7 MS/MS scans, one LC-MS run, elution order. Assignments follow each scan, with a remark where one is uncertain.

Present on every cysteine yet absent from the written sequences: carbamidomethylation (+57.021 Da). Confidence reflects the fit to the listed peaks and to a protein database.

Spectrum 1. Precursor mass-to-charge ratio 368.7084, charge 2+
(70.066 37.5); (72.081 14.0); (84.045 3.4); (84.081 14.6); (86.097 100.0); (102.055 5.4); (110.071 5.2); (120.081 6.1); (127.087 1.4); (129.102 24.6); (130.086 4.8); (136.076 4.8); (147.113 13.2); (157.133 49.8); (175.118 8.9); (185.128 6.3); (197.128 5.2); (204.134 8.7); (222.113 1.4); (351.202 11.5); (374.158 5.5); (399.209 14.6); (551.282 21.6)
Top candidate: AIAEFGK via the M+1 peak (fairly confident)
Peaks accounted for: E-H2O immonium = 84.045, K-NH3 immonium = 84.081, L/I immonium = 86.097, E immonium = 102.055, F immonium = 120.081, y1-H2O = 129.102, y1-NH3 = 130.086, y1 = 147.113, a2 = 157.133, b2 = 185.128, y2 = 204.134, y3 = 351.202, y5 = 551.282

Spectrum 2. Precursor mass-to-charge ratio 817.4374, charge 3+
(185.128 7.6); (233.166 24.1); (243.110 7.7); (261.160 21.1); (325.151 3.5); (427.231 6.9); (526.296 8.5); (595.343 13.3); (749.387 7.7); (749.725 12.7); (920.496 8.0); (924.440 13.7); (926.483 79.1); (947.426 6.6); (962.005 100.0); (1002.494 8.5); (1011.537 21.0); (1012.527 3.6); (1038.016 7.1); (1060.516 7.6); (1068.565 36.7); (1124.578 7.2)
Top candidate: ALQNVAPSQLADRNLFDFTSLK via the M+2 peak (fairly confident)
Peaks accounted for: b2 = 185.128, int LF-CO = 233.166, int QN = 243.110, int LF = 261.160, b4 = 427.231, b5 = 526.296, y5 = 595.343, y16 2+ = 926.483, y17 2+ = 962.005, y18 2+ = 1011.537, y19 2+ = 1068.565

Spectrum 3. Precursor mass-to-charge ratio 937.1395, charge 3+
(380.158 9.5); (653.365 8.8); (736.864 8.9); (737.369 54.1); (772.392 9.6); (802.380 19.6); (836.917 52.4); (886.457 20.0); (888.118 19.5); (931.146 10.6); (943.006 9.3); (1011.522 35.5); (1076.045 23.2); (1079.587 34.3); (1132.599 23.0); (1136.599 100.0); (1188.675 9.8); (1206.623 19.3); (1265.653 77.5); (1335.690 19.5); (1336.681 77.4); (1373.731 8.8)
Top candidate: FSYFLEHIVAQHAEGPSLEHLLDR via the M+1 peak (confident)
Peaks accounted for: b3-H2O = 380.158, y5 = 653.365, b12 2+ = 736.864, y13 2+ = 737.369, b13 2+ = 772.392, b14 2+ = 836.917, y16 2+ = 886.457, precursor-NH3 3+ = 931.146, y17 2+ = 943.006, y18 2+ = 1011.522, y19 2+ = 1076.045, y9 = 1079.587, y20 2+ = 1132.599, b9 = 1136.599, y11 = 1265.653, b11 = 1335.690, y12 = 1336.681

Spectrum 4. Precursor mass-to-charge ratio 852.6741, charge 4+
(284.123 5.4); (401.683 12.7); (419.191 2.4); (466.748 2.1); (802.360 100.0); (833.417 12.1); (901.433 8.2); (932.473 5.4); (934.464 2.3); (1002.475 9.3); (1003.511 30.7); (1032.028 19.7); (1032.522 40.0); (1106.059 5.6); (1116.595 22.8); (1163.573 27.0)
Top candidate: GLHPADELVALPADFTVESEQALTVPGCQGQR via the M+2 peak (tentative)
Peaks accounted for: int PAD = 284.123, y7 2+ = 401.683, b9 2+ = 466.748, y7 = 802.360, b8 = 833.417, y8 = 901.433, b9 = 932.473, y9 = 1002.475, b10 = 1003.511, b11 = 1116.595

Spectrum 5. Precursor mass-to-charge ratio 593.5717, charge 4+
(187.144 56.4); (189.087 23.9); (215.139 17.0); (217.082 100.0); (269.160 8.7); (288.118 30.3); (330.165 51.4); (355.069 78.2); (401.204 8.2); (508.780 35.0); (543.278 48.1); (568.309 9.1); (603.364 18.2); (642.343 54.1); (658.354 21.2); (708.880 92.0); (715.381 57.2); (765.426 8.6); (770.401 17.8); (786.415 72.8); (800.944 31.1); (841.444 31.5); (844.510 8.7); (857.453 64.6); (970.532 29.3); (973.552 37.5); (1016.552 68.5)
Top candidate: KAVDEVQALTADLPKDLGSMLR via the M+1 peak (fairly confident)
Peaks accounted for: int TAD = 288.118, int LTAD = 401.204, y9 2+ = 508.780, b5 = 543.278, b6 = 642.343, y12 2+ = 658.354, y13 2+ = 708.880, y14 2+ = 765.426, b7 = 770.401, y15 2+ = 800.944, b8 = 841.444, y9 = 1016.552

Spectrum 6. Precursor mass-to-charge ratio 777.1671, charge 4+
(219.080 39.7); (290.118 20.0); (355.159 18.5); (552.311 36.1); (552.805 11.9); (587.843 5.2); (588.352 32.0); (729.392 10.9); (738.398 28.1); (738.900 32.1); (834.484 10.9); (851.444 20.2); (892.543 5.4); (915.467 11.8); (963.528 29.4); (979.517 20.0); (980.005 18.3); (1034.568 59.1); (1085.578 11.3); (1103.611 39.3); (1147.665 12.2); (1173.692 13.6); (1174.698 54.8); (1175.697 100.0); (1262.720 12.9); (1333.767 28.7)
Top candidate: KWIGSEFKPSTLTPEQQLAELQWFIK via the M+1 peak (fairly confident)
Peaks accounted for: int PEQ = 355.159, b13-H2O 2+ = 729.392, b13 2+ = 738.398, b13 2+ 13C = 738.900, y6 = 834.484, b15 2+ = 851.444, b16 2+ = 915.467, y7 = 963.528, b17 2+ = 979.517, y8 = 1034.568, y9 = 1147.665

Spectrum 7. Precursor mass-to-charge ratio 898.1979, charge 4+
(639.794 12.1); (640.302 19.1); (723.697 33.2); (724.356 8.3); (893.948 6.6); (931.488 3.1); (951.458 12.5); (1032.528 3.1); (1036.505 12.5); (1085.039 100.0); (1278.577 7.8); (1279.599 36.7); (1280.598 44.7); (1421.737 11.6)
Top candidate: MPILTFIDTPGAYPGIDAEERNQSEAIAWNLR via the M+1 peak (tentative)
Peaks accounted for: y19 3+ = 723.697, y15 2+ = 893.948, b8 = 931.488, y16 2+ = 951.458, b9 = 1032.528, y18 2+ = 1036.505, y19 2+ = 1085.039

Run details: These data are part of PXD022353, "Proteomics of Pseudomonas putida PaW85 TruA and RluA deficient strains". In terms of species, the sample is from Pseudomonas putida KT2440. Sample details: strain: PaW85 (KT2440 isogenic); material: whole cells; genotype: rluA deletion; medium: M9 glucose + casamino acids; time: mid-log phase. Digestion of the proteins employed trypsin. These spectra were measured on LTQ Orbitrap XL.